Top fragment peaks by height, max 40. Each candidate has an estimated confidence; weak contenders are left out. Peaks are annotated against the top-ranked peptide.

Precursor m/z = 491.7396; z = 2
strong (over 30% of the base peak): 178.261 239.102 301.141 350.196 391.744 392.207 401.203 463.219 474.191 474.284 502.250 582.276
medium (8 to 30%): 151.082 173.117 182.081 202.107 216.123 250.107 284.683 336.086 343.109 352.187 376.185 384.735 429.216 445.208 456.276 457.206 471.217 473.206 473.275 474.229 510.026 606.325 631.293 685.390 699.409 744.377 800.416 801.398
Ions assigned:
mz,ion
182.08,y1 +Y
239.10,y2 +G
352.19,y3 +L
582.28,y5 +TE
401.20,b4
502.25,b5 +T
631.29,b6 +E
744.38,b7 +L
801.40,b8 +G
463.22,y4-H2O
Possible identities:
* SEALTELGY: high
Chemical formula: C43H67N9O17
Theoretical neutral mass: 981.4655 Da
Mass error: -0.9 ppm
Explained intensity: 33%
Bonds covered: 5 of 8
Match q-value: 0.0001
Protein: Serine hydroxymethyltransferase, cytosolic (SHMT1, P34896)
Protein's organism: Homo sapiens
Observed mass: 981.465 Da

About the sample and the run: Organism(s): Homo sapiens. Recorded for this sample: material: brain tumor tissue; clinical group: medulloblastoma; extract: HLA class I immunoprecipitation (W6/32). No enzymatic digestion preceded the measurement of these peptides. Instrument: Orbitrap Fusion Lumos, CID.